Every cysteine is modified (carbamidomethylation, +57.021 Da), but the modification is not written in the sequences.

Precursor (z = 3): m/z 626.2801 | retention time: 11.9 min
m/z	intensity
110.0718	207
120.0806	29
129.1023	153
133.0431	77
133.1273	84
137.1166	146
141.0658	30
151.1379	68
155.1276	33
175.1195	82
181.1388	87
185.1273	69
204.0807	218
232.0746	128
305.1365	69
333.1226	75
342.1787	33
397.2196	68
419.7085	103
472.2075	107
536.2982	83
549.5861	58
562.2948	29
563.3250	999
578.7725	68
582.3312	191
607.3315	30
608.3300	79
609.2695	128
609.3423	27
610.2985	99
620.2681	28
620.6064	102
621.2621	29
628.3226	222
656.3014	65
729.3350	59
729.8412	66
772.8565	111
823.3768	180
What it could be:
1. CATSFKDNDTKHHCR	0.99
Chemical formula: C75H117N27O26S2
Mass error: +4.3 ppm
Explained intensity: 39%
Backbone bonds with an ion: 7 of 14
Source protein: Zinc finger FYVE domain-containing protein 1 (ZFYVE1, Q9HBF4)
Location: 607-621
Organism: Homo sapiens
Observed mass: 1875.818 Da
Matched peaks: [(175.1195, "y1 +R"), (472.2075, "y3 +HC"), (609.2695, "y4 +H"), (305.1365, "y4 2+"), (419.7085, "y6 2+ +TK"), (729.3350, "y11 2+"), (772.8565, "y12 2+ +S"), (823.3768, "y13 2+ +T"), (232.0746, "b2 +CA"), (333.1226, "b3 +T"), (133.0431, "a1"), (204.0807, "a2"), (620.2681, "p-H2O 3+"), (620.6064, "p-NH3 3+"), (110.0718, "H immonium"), (120.0806, "F immonium"), (729.8412, "y11 2+ M+1")]

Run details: Biological source: Homo sapiens. Sample details: extract: whole proteome; method: triplex SILAC (light/medium/heavy), basic reversed-phase fractionation, Q Exactive; silac mix: light DMSO, medium lenalidomide 1 uM, heavy lenalidomide 10 uM; fraction: 10. The proteins were cleaved with trypsin. Precursor fragmentation: HCD.